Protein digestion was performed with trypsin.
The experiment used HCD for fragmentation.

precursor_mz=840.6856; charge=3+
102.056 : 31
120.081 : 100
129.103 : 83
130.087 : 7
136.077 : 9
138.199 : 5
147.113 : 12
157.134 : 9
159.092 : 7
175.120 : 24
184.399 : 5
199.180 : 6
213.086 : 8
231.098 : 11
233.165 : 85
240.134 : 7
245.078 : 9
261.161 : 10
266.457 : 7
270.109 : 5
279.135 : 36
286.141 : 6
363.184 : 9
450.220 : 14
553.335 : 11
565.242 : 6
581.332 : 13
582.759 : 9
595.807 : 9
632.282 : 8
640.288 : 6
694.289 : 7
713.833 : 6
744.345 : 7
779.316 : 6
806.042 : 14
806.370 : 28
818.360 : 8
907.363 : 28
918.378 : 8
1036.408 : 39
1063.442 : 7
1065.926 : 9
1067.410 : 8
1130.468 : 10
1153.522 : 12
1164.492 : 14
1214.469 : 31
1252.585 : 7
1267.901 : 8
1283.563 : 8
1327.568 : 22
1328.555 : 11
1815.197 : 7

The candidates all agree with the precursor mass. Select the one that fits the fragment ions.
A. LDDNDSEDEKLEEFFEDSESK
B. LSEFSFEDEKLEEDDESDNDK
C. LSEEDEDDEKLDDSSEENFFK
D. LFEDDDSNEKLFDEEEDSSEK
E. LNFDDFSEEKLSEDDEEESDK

It's D: LFEDDDSNEKLFDEEEDSSEK. Looking at matched b and y ions, we get 6 for A, 1 for B, 1 for C, 11 for D and 1 for E.

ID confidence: confident, 99%
Fragment matches:
  102.056 immonium E
  120.081 immonium F
  129.103 y1-H2O
  130.087 y1-NH3
  147.113 y1
  233.165 a2
  261.161 b2
  363.184 y3
  450.220 y4
  565.242 y5
  694.289 y6
  1065.926 y18(2+)
  1067.410 y9
  1130.468 y19(2+)
  1214.469 y10
  1327.568 y11